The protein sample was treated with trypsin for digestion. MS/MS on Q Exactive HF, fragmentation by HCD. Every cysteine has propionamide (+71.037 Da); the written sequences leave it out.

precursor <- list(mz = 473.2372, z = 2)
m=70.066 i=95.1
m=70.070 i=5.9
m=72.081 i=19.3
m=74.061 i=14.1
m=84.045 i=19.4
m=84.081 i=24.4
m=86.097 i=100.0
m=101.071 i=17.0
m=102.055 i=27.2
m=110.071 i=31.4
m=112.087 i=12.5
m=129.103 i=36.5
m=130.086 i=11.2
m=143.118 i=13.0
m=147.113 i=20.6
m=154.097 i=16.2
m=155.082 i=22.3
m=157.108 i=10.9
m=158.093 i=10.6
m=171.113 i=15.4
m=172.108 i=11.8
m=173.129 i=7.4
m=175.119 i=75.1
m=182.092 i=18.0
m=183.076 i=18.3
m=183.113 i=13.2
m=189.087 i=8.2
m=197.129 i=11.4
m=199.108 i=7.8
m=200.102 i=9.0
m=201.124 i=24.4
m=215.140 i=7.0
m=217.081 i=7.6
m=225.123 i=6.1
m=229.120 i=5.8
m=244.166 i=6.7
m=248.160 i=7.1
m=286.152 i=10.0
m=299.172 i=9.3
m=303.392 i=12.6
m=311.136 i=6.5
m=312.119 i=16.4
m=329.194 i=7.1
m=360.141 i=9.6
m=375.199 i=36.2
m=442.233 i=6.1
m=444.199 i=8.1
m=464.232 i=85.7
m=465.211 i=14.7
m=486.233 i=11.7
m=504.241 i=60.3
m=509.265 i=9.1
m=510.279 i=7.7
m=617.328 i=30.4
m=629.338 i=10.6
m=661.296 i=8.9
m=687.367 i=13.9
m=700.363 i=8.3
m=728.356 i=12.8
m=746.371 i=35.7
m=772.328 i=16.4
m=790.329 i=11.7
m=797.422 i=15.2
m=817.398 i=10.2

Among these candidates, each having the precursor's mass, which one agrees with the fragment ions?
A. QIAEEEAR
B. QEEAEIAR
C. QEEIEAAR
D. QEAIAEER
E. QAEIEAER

Which one? E, QAEIEAER. Ion types: b and y; matched: 5 for A, 2 for B, 2 for C, 5 for D and 8 for E.

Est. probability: 99%
Fragment matches:
84.05,imm E-H2O
86.10,imm L/I
101.07,a1
102.06,imm E
112.09,imm R-NH3
157.11,y1-H2O
158.09,y1-NH3
172.11,a2
175.12,y1
182.09,b2-H2O
183.08,b2-NH3
200.10,b2
286.15,y2-H2O
311.14,b3-H2O
312.12,b3-NH3
375.20,y3
442.23,b4
464.23,p-H2O(2+)
486.23,y4-H2O
504.24,y4
617.33,y5
728.36,y6-H2O
746.37,y6
817.40,y7